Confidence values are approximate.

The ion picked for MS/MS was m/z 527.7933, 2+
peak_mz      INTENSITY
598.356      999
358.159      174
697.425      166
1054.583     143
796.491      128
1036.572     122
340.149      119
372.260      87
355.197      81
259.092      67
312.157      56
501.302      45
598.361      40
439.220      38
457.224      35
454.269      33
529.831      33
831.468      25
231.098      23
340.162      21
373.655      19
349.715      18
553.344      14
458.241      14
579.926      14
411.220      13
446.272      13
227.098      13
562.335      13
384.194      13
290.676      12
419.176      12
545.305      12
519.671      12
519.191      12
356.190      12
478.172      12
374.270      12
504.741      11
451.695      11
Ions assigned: 372.260 -> y3; 501.302 -> y4; 598.356 -> y5; 697.425 -> y6; 796.491 -> y7; 259.092 -> b2; 358.159 -> b3; 457.224 -> b4; 290.676 -> y5-H2O++; 454.269 -> y8-H2O++; 340.149 -> b3-H2O; 439.220 -> b4-H2O; 231.098 -> a2; 1054.583 -> parent; 355.197 -> int. PEK
Ranking: {"EEVVPEKPK": "99%"}
Formula: C47H79N11O16; Precursor mass error: +1.3 ppm; Neutral mass: 1053.572 Da; Peptide ends: one end was not made by the enzyme

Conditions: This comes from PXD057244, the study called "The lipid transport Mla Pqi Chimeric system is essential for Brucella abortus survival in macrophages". Organism: Brucella abortus. Protein digestion was performed with trypsin. Analysis was carried out on timsTOF Pro.